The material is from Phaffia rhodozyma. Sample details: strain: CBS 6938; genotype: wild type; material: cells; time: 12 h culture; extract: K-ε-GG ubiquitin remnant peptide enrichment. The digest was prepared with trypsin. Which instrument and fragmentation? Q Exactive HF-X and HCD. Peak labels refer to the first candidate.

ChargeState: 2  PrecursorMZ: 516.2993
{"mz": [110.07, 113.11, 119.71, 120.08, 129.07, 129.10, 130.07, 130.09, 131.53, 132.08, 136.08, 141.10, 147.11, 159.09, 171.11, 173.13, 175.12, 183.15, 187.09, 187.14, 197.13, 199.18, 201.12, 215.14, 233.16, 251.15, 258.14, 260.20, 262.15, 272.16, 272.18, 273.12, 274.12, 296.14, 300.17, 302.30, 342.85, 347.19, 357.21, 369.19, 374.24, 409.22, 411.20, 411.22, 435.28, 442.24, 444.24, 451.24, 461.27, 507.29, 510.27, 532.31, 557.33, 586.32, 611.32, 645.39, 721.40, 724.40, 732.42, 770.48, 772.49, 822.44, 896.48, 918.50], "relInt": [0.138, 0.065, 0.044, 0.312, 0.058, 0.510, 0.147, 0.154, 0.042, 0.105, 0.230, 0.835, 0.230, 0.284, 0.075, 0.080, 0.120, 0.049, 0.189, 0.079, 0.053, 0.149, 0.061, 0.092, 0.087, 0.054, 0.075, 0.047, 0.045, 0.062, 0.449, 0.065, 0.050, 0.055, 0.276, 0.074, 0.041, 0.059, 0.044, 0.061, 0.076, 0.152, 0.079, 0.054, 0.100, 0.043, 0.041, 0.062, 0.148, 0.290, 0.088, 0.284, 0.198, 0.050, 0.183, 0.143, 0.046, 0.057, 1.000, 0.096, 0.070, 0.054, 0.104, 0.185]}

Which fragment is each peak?
147.11 y1, 260.20 y2, 374.24 y3, 461.27 y4, 532.31 y5, 645.39 y6, 732.42 y7, 918.50 y8, 300.17 b2, 129.10 y1-18, 130.09 y1-17, 357.21 y3-17, 444.24 y4-17, 258.14 y5-17(2+), 451.24 y8-17(2+), 369.19 b3-18, 272.18 a2, 507.29 precursor-18(2+), 173.13 internal SL-28, 201.12 internal SL, 272.16 internal SLA, 273.12 internal ASN, 274.12 internal WS, 159.09 imm W

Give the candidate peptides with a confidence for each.
- IWSLASNLK, 99%